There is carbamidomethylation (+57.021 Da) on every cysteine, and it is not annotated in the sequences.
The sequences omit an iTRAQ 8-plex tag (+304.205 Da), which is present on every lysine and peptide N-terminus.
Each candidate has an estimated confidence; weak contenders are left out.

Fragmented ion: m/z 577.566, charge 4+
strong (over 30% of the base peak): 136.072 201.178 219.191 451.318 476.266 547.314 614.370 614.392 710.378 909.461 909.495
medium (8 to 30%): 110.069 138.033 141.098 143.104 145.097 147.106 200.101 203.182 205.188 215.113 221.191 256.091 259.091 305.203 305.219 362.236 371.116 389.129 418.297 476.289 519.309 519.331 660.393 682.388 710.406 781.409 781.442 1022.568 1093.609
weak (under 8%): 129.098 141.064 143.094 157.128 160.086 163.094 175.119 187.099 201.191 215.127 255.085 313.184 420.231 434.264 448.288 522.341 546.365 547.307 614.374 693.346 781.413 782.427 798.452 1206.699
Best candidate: GNAYAQIAIGTDDVYK
Confidence: 99%
Mods: only the fixed ones
Elemental formula: C89[13C]14H163N25[15N]2O32
Share of listed intensity explained: 35%
Backbone bonds with an ion: 10 of 15
Order taken from the database: N2-A3, G10-V14
Peak annotations: {"313.184": "internal AQI", "362.236": "b1", "389.129": "internal GTDD", "448.288": "a2", "451.318": "y1", "519.309": "a3", "547.314": "b3", "614.374": "y2", "693.346": "b4-NH3", "710.378": "b4", "781.413": "b5", "909.461": "b6", "1022.568": "b7", "1093.609": "b8", "1206.699": "b9"}

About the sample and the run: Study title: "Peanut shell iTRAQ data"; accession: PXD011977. The origin of the sample is Arachis hypogaea. The sample: run type: fraction series; material: shell; extract: high-pH reversed-phase peptide fraction; itraq channels: mixed treatment conditions. Peptides were generated by digestion with trypsin. For these measurements the instrument was TripleTOF 5600.